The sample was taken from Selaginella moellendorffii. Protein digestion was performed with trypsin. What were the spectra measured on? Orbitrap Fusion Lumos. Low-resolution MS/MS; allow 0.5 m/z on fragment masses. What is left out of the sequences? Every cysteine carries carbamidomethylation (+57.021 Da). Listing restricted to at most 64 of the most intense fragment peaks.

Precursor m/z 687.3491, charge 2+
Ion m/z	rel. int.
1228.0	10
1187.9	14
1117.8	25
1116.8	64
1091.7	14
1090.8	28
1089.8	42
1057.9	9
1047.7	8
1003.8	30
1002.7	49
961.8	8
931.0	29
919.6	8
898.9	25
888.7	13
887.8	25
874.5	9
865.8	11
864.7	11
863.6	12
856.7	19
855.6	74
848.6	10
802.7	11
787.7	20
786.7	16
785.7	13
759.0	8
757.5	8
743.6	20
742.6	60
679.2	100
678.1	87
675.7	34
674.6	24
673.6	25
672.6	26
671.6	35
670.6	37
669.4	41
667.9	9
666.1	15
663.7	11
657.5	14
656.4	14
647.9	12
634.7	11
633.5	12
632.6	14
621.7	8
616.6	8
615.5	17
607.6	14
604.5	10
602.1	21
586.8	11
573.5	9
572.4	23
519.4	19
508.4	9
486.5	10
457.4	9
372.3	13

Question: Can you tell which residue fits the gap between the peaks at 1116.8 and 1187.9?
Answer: A residue mass of 71.0, that of alanine (A), matches the observed gap of 71.1.

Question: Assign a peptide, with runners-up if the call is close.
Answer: WANFLAVDFYK, probability 99%

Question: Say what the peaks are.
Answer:
| m/z | ion |
|---|---|
| 372.3 | b3 |
| 457.4 | y3 |
| 519.4 | b4 |
| 572.4 | y4 |
| 573.5 | y4 isotope |
| 604.5 | a5 |
| 615.5 | b5-NH3 |
| 616.6 | b5-NH3 isotope |
| 632.6 | b5 |
| 678.1 | parent-H2O 2+ |
| 742.6 | y6 |
| 743.6 | y6 isotope |
| 802.7 | b7 |
| 855.6 | y7 |
| 856.7 | y7 isotope |
| 1002.7 | y8 |
| 1003.8 | y8 isotope |
| 1047.7 | b9-NH3 |
| 1116.8 | y9 |
| 1117.8 | y9 isotope |
| 1187.9 | y10 |

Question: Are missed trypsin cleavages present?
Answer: No missed sites.

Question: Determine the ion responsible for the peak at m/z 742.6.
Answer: The ion observed at m/z 742.6 is y6. It represents the last 6 residues (AVDFYK), charge 1+.

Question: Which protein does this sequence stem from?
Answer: Phosphatidylinositol-specific phospholipase C X domain-containing protein (SELMODRAFT_119480, D8SKW6), residues 284 to 294; number of other genes with the same peptide: 1.